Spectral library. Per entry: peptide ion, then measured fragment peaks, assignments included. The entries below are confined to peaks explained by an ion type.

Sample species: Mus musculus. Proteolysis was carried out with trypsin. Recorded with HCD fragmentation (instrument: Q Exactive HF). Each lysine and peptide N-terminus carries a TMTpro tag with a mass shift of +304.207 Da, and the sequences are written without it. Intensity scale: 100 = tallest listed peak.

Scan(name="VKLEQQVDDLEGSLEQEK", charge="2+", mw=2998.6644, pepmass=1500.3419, peaks=[
    (451.321, 100, "y1"),
    (708.425, 89, "y3"),
    (580.366, 86, "y2"),
    (836.589, 82, "b2"),
    (1094.605, 80, "y7"),
    (1336.733, 74, "y9"),
    (1663.957, 68, "b9"),
    (1223.643, 57, "y8"),
    (404.284, 53, "b1"),
    (305.215, 32, "intact tag"),
    (1078.717, 31, "b4"),
    (949.677, 30, "b3"),
    (837.468, 27, "y4"),
    (1451.764, 26, "y10"),
    (1206.770, 26, "b5"),
    (1921.968, 26, "y14"),
    (1334.834, 26, "b6"),
    (691.397, 25, "y3-NH3"),
    (1906.091, 24, "b11"),
    (1548.932, 20, "b8"),
    (950.549, 18, "y5"),
    (376.288, 17, "a1")
])
Confidence: 99%

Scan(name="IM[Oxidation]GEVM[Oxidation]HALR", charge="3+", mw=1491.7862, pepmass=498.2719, peaks=[
    (418.299, 100, "b1"),
    (496.301, 82, "y4"),
    (579.338, 68, "y5-CH4SO"),
    (359.241, 55, "y3"),
    (687.403, 50, "b4-CH4SO"),
    (175.120, 49, "y1"),
    (110.072, 42, "Imm-H"),
    (390.304, 41, "a1"),
    (751.401, 37, "b4"),
    (622.358, 32, "b3"),
    (248.654, 27, "y4^2"),
    (102.056, 26, "Imm-E"),
    (678.407, 26, "y6-CH4SO"),
    (558.359, 25, "b3-CH4SO"),
    (305.215, 24, "intact tag"),
    (565.336, 19, "b2"),
    (864.472, 19, "y8-CH4SO"),
    (288.203, 18, "y2"),
    (209.104, 14, "int. HA"),
    (501.338, 12, "b2-CH4SO"),
    (643.337, 12, "y5"),
    (187.072, 11, "int. GE"),
    (290.172, 11, "y5-CH4SO^2"),
    (158.093, 10, "y1-NH3"),
    (786.472, 8, "b5-CH4SO"),
    (479.274, 8, "y4-NH3"),
    (1011.507, 7, "y9-CH4SO"),
    (850.470, 7, "b5"),
    (742.406, 6, "y6"),
    (822.474, 6, "a5"),
    (181.109, 6, "int. HA-CO"),
    (723.406, 3, "a4"),
    (733.392, 3, "b4-H2O"),
    (322.172, 3, "y5^2")
])
Confidence: 99%

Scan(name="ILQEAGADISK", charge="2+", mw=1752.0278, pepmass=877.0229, peaks=[
    (418.299, 100, "b1"),
    (1102.610, 49, "b8"),
    (305.215, 49, "intact tag"),
    (390.304, 44, "a1"),
    (451.321, 42, "y1"),
    (531.384, 41, "b2"),
    (538.354, 41, "y2"),
    (651.438, 36, "y3"),
    (659.443, 34, "b3"),
    (788.487, 33, "b4"),
    (894.525, 28, "y6"),
    (965.563, 25, "y7"),
    (859.524, 20, "b5"),
    (1335.748, 18, "y10"),
    (766.466, 17, "y4"),
    (916.545, 16, "b6"),
    (1094.605, 15, "y8"),
    (987.583, 14, "b7"),
    (1215.695, 11, "b9"),
    (760.492, 11, "a4"),
    (1205.638, 10, "y9-NH3"),
    (837.503, 8, "y5"),
    (1222.667, 8, "y9"),
    (631.447, 7, "a3"),
    (371.193, 4, "int. LQE"),
    (868.510, 4, "precursor-NH3^2"),
    (503.388, 4, "a2"),
    (1302.723, 4, "b10"),
    (1187.704, 3, "a9")
])
Confidence: 99%

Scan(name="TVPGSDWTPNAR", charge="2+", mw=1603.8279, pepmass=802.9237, peaks=[
    (744.381, 100, "y6"),
    (1100.516, 71, "y10"),
    (406.263, 57, "b1"),
    (505.332, 38, "b2"),
    (440.226, 24, "y4-NH3"),
    (457.253, 22, "y4"),
    (175.120, 20, "y1"),
    (861.467, 20, "b6"),
    (1199.585, 16, "y11"),
    (477.337, 13, "a2"),
    (487.321, 11, "b2-H2O"),
    (212.104, 9, "int. PN"),
    (357.141, 9, "int. PGSD"),
    (558.301, 8, "y5"),
    (283.141, 7, "int. PNA"),
    (305.215, 7, "intact tag"),
    (159.092, 7, "Imm-W"),
    (378.268, 7, "a1"),
    (644.270, 6, "int. PGSDWT"),
    (1148.594, 6, "b8"),
    (1003.462, 5, "y9"),
    (1083.490, 5, "y10-NH3"),
    (343.173, 5, "y3-NH3"),
    (726.372, 4, "y6-H2O"),
    (543.222, 4, "int. PGSDW"),
    (158.093, 4, "y1-NH3"),
    (859.409, 4, "y7"),
    (246.157, 4, "y2"),
    (793.920, 3, "precursor-H2O^2"),
    (727.353, 3, "y6-NH3"),
    (1047.546, 3, "b7"),
    (155.082, 3, "int. PG"),
    (541.275, 3, "y5-NH3"),
    (1019.548, 3, "a7")
])
Confidence: 99%

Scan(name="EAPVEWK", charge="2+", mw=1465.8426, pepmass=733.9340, peaks=[
    (434.258, 100, "b1"),
    (505.296, 69, "b2"),
    (451.322, 54, "y1"),
    (962.568, 51, "y5"),
    (637.403, 49, "y2"),
    (830.462, 41, "b5"),
    (305.215, 39, "intact tag"),
    (701.418, 31, "b4"),
    (766.446, 29, "y3"),
    (1033.606, 25, "y6"),
    (406.263, 22, "a1"),
    (673.423, 19, "a4"),
    (477.301, 13, "a2"),
    (602.350, 13, "b3"),
    (326.172, 13, "int. PVE"),
    (1016.540, 11, "b6"),
    (988.548, 11, "a6"),
    (748.435, 9, "y3-H2O"),
    (169.134, 8, "int. PV-CO"),
    (865.514, 7, "y4"),
    (802.468, 6, "a5"),
    (197.129, 6, "int. PV"),
    (397.209, 3, "int. APVE"),
    (159.092, 3, "Imm-W")
])
Confidence: 99%

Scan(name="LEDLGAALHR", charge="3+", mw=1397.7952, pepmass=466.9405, peaks=[
    (662.370, 100, "b3"),
    (624.359, 57, "y6"),
    (175.119, 30, "y1"),
    (418.299, 28, "b1"),
    (496.300, 28, "y4"),
    (547.343, 21, "b2"),
    (425.263, 20, "y3"),
    (312.178, 17, "y2"),
    (567.338, 17, "y5"),
    (110.072, 16, "Imm-H"),
    (832.476, 14, "b5"),
    (295.152, 12, "y2-NH3"),
    (305.215, 8, "intact tag"),
    (390.304, 7, "a1"),
    (607.333, 6, "y6-NH3"),
    (248.654, 5, "y4^2"),
    (644.360, 5, "b3-H2O"),
    (102.056, 5, "Imm-E"),
    (737.444, 5, "y7"),
    (775.455, 4, "b4"),
    (213.135, 4, "y3^2"),
    (284.172, 4, "y5^2"),
    (158.093, 4, "y1-NH3"),
    (227.067, 3, "int. ED-H2O"),
    (408.236, 3, "y3-NH3"),
    (200.103, 3, "int. GAA"),
    (479.274, 3, "y4-NH3"),
    (251.151, 3, "int. LH"),
    (322.188, 3, "int. ALH"),
    (903.516, 3, "b6"),
    (156.593, 2, "y2^2"),
    (294.167, 2, "y2-H2O"),
    (852.471, 2, "y8"),
    (519.348, 2, "a2"),
    (171.113, 2, "int. LG"),
    (245.077, 2, "int. ED"),
    (814.464, 2, "b5-H2O"),
    (112.087, 2, "Imm-R-NH3"),
    (747.458, 2, "a4"),
    (974.550, 1, "b7"),
    (223.156, 1, "int. LH-CO")
])
Confidence: 99%